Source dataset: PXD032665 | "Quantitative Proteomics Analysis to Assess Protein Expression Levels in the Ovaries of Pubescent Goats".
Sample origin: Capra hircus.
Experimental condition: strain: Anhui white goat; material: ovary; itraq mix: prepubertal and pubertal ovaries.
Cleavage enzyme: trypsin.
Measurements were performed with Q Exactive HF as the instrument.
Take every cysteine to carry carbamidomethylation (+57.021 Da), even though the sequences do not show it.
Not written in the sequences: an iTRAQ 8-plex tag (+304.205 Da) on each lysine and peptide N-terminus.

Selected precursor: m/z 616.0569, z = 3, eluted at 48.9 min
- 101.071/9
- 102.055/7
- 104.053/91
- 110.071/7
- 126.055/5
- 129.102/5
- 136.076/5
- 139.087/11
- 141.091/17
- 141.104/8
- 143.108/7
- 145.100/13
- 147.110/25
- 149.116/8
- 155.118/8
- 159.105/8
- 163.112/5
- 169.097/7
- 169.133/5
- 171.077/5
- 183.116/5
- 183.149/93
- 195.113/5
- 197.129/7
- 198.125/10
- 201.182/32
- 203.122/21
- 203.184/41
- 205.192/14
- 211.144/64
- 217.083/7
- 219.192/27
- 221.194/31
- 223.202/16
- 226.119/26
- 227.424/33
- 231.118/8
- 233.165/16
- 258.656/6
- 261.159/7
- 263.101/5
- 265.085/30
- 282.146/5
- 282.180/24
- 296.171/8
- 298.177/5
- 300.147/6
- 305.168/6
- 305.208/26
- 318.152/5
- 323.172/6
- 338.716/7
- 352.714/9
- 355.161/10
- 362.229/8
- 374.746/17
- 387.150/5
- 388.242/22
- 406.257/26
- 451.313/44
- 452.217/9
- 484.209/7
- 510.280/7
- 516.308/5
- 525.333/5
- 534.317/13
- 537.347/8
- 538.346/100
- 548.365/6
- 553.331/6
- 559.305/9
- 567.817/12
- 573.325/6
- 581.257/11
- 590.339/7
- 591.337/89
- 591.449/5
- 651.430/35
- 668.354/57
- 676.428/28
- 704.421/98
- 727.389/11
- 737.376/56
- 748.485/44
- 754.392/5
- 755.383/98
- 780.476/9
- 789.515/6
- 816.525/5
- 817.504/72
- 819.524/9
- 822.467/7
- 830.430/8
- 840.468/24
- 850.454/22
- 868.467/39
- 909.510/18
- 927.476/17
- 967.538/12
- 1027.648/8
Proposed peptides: {"TQGIIPLAPISK": "99%"}
Formula: C71[13C]14H148N20[15N]2O22 | Mass error: -3.3 ppm | Intensity explained: 32% | Bonds covered: 10 of 11 | Observed mass: 1845.149 Da | Order not fixed by the main ion series: P6-L7
Fragment assignments: 101.07: imm(Q); 261.16: y2-NH3++; 282.18: int. PLA; 298.18: int. PIS; 374.75: y4++; 406.26: b1; 451.31: y1; 516.31: b2-H2O; 534.32: b2; 538.35: y2; 573.33: b3-H2O; 591.34: b3; 651.43: y3; 676.43: a4; 704.42: b4; 748.49: y4; 817.50: b5; 819.52: y5; 1027.65: b7